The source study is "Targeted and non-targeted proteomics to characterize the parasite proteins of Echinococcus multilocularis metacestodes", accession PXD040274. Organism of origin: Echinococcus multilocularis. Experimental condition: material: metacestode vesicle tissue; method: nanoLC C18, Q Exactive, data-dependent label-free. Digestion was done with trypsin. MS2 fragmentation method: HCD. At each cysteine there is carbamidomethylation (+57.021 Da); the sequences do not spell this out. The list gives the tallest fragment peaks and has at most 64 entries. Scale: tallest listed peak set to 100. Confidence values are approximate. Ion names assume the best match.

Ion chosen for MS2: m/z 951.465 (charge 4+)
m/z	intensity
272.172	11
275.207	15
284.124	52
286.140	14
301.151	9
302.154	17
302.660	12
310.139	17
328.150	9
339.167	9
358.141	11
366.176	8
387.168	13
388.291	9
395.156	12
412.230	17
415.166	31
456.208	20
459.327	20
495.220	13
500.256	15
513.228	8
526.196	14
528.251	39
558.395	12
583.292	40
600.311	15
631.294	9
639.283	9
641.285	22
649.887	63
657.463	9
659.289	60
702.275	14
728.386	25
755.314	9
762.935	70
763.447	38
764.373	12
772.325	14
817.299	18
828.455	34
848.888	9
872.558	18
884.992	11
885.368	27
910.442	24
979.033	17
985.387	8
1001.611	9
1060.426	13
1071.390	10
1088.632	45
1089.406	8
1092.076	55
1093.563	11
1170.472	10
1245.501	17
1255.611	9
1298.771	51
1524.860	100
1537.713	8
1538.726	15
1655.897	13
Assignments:
275.207 → y2
388.291 → y3
459.327 → y4
558.395 → y5
657.463 → y6
872.558 → y8
1001.611 → y9
1088.632 → y10
1298.771 → y12
649.887 → y12^2
1524.860 → y14
762.935 → y14^2
1655.897 → y15
828.455 → y15^2
884.992 → y16^2
513.228 → b5
641.285 → b6
772.325 → b7
1089.406 → b10
1245.501 → b12
366.176 → b4-18
495.220 → b5-18
1071.390 → b10-18
1170.472 → b11-18
284.124 → internal PEG
286.140 → internal GVE
310.139 → internal PTE-18
328.150 → internal PTE
358.141 → internal MPE
456.208 → internal PTEQ
702.275 → internal PTEQMD
Best hit: ANPTEQMDDSVGVEEPEGM(ox)LMPEPISESQVVALKK selected as M+2 [0.80]; or ANPTEQM(ox)DDSVGVEEPEGMLMPEPISESQVVALKK selected as M+2 [0.10]
The peaks do not settle the modification site.
Species: Echinococcus multilocularis